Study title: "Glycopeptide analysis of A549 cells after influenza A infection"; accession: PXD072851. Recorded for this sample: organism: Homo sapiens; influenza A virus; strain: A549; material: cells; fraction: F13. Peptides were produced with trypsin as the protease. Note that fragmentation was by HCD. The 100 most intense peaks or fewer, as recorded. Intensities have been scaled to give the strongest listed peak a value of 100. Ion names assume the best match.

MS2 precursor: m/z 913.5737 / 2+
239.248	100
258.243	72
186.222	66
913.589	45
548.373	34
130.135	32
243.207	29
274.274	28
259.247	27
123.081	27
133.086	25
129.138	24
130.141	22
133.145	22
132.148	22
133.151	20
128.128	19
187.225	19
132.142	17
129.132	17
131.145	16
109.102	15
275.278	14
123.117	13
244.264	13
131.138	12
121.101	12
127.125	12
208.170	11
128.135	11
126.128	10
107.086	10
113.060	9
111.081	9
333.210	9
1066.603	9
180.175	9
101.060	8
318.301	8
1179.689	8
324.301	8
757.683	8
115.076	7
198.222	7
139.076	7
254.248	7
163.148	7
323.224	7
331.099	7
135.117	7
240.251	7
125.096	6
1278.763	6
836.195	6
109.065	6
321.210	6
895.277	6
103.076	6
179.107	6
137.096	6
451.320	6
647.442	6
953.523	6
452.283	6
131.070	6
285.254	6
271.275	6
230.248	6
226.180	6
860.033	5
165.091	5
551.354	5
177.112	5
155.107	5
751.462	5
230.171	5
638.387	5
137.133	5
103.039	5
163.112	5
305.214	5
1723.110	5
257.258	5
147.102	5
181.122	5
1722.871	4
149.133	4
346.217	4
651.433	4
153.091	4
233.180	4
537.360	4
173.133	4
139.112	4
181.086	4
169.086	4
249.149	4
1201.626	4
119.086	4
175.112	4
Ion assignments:
* 126.13 = reporter ion
* 127.13 = reporter ion
* 128.13 = reporter ion
* 128.14 = reporter ion
* 129.13 = reporter ion
* 129.14 = reporter ion
* 130.14 = reporter ion
* 130.14 = reporter ion
* 131.14 = reporter ion
* 131.15 = reporter ion
* 132.14 = reporter ion
* 132.15 = reporter ion
* 133.15 = reporter ion
* 133.15 = reporter ion
* 305.21 = whole tag
* 451.32 = y1
* 452.28 = b1
* 548.37 = y2
* 551.35 = b2
* 638.39 = b3
* 647.44 = y3
* 751.46 = b4
* 953.52 = b6
* 1066.60 = b7
* 1179.69 = b8
* 1278.76 = b9
Suggested sequence: (tmtpro)-FVSISDLLVPK(tmtpro) - 90%
Mods: a TMTpro tag on the N-terminus and a TMTpro tag on K11
Calculated monoisotopic mass: 1825.1210 Da
Intensity explained: 30%
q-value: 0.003
Protein's organism: Homo sapiens
Order not fixed by the main ion series: S5-D6